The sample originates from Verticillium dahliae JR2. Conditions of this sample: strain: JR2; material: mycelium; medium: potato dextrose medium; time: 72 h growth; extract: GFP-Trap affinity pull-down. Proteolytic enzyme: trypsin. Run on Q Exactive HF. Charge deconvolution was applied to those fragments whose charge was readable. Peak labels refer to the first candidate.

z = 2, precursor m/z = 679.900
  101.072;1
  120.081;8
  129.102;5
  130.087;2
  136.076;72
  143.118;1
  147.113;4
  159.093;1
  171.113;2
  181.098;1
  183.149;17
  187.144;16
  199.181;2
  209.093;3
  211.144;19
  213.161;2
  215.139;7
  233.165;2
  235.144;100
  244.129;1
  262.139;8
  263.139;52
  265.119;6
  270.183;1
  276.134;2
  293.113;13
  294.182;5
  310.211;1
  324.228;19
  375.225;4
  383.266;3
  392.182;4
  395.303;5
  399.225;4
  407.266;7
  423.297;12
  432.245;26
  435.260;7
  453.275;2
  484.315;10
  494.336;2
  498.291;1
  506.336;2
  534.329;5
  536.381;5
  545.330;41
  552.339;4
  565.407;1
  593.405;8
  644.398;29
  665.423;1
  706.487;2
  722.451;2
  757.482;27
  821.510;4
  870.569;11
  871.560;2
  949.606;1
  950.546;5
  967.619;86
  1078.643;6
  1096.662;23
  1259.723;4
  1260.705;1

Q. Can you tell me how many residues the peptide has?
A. 12 residues long.

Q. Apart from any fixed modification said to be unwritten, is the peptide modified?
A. No, none.

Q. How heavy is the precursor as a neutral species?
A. Evaluating 2 × (m/z − 1.00728) gives 1357.785 Da.

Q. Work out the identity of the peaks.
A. y1+ +K = 147.113 | y2+ +D = 262.139 | y3+ +L = 375.225 | y4+ +G = 432.245 | y5+ +L = 545.330 | y6+ +V = 644.398 | y7+ +L = 757.482 | y8+ +L = 870.569 | y9+ +P = 967.619 | y9++ = 484.315 | y10+ +E = 1096.662 | y11+ +Y = 1259.723 | b2+ +VY = 263.139 | b3+ +E = 392.182 | y1-H2O+ = 129.102 | y1-NH3+ = 130.087 | y2-H2O+ = 244.129 | y9-H2O+ = 949.606 | y10-H2O+ = 1078.643 | a2+ = 235.144 | internal LG-CO = 143.118 | internal LG = 171.113 | internal PL-CO = 183.149 | internal PL = 211.144 | internal LV = 213.161 | internal YE-CO = 265.119 | internal VLG = 270.183 | internal YE = 293.113 | internal PLL = 324.228 | internal LVLG = 383.266 | internal LGLD = 399.225 | internal PLLV = 423.297 | internal PLLVL = 536.381 | internal PLLVLG = 593.405 | immonium Y = 136.076

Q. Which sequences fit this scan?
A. VYEPLLVLGLDK
Conf.: near certain, 99%